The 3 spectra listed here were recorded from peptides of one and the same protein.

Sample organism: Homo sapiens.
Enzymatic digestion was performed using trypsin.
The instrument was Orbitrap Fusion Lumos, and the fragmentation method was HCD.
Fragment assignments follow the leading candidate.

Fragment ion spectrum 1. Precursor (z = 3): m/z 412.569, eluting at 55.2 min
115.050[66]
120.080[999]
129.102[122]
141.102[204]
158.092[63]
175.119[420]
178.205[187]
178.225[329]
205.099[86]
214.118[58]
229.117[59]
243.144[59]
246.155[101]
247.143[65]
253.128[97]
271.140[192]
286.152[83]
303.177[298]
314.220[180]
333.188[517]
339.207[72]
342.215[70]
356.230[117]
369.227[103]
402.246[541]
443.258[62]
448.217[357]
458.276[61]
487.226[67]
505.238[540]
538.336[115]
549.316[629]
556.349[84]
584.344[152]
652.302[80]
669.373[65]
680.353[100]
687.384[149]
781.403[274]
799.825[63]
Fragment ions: 120.08 is imm F; 158.09 is y_1-NH3; 175.12 is y_1; 247.14 is int FV; 286.15 is y_2-NH3; 303.18 is y_2; 314.22 is a_2; 342.22 is b_2; 402.25 is y_3; 538.34 is b_4-H2O; 549.32 is y_4; 556.35 is b_4; 669.37 is b_5-H2O; 680.35 is y_5; 687.38 is b_5; 781.40 is y_6
Top hit: K[GG]VITMFVQR
Chance of being right: 99%

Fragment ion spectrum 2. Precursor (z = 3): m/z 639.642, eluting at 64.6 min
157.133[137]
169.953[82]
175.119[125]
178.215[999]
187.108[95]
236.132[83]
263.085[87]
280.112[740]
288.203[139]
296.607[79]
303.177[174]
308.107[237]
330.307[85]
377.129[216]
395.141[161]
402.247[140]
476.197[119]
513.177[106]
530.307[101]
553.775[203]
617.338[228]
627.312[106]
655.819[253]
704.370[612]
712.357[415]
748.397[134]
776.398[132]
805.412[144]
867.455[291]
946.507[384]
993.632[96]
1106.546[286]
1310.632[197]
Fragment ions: 175.12 is y_1; 187.11 is int SV; 280.11 is a_2; 303.18 is y_2; 308.11 is b_2; 377.13 is b_3-H2O; 395.14 is b_3; 402.25 is y_3; 476.20 is b_4-H2O; 530.31 is y_4; 553.78 is y_8 2+; 617.34 is y_5; 627.31 is y_9 2+; 655.82 is y_10 2+; 704.37 is y_6; 712.36 is y_11 2+; 805.41 is y_13 2+; 946.51 is y_7; 1106.55 is y_8; 1310.63 is y_10
Top hit: C[Carbamidomethyl]FSVLGFC[Carbamidomethyl]K[GG]SSQVQR
Chance of being right: 99%

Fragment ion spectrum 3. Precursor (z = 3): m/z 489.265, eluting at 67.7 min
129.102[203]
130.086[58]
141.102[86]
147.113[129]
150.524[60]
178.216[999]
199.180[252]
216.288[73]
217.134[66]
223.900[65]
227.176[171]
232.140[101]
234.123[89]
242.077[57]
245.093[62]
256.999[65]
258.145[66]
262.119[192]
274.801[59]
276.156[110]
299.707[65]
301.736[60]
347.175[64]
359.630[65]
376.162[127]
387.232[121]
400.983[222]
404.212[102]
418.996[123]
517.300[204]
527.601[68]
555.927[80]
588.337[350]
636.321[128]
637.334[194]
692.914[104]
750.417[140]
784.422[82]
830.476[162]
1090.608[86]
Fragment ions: 129.10 is y_1-H2O; 130.09 is y_1-NH3; 147.11 is y_1; 234.12 is a_2; 245.09 is b_2-NH3; 258.15 is y_2-H2O; 262.12 is b_2; 276.16 is y_2; 376.16 is b_3; 404.21 is y_3; 517.30 is y_4; 588.34 is y_5; 636.32 is b_5; 830.48 is y_6
Top hit: FNNFLK[GG]ALQEK
Chance of being right: 99%

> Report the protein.
X-ray repair cross-complementing protein 5 (XRCC5, P13010).

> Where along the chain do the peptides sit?
KVITMFVQR (36-44), CFSVLGFCKSSQVQR (339-353), FNNFLKALQEK (655-665).

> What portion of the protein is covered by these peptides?
The sequence coverage is 35 of 732 residues, equal to 5%.